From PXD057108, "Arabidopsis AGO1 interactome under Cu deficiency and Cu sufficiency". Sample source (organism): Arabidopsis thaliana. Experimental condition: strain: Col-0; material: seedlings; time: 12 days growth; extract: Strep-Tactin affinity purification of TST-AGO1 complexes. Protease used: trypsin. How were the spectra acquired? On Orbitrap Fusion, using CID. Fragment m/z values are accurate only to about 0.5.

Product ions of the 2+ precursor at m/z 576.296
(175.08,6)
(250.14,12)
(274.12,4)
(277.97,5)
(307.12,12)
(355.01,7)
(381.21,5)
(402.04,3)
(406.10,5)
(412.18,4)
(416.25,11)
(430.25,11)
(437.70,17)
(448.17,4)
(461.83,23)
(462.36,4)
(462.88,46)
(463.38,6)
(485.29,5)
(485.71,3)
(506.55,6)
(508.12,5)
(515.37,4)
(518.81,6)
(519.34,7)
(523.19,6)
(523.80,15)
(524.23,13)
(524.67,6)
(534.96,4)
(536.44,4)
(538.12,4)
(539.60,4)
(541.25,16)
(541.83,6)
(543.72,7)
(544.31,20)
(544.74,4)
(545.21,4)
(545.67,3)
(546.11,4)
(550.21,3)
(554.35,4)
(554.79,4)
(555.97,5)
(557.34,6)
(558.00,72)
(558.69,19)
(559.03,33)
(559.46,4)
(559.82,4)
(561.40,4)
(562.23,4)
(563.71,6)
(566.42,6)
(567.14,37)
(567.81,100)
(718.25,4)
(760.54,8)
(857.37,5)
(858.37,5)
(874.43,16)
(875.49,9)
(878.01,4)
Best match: NYNTDKIQR [0.99]
Modified residues: none
Molecular formula: C48H78N16O17
Intensity explained: 21%
Bond coverage: 5 of 8
Neutral mass: 1150.577 Da
Residues whose order the peaks leave open: N1-Y2, T4-D5, I7-Q8
Interpreted peaks:
175.08,y1
250.14,a2
277.97,b2
416.25,y3
437.70,y7^2+
544.31,y4
567.14,precursor-H2O^2+
718.25,b6-H2O
760.54,y6
874.43,y7
875.49,y7 iso1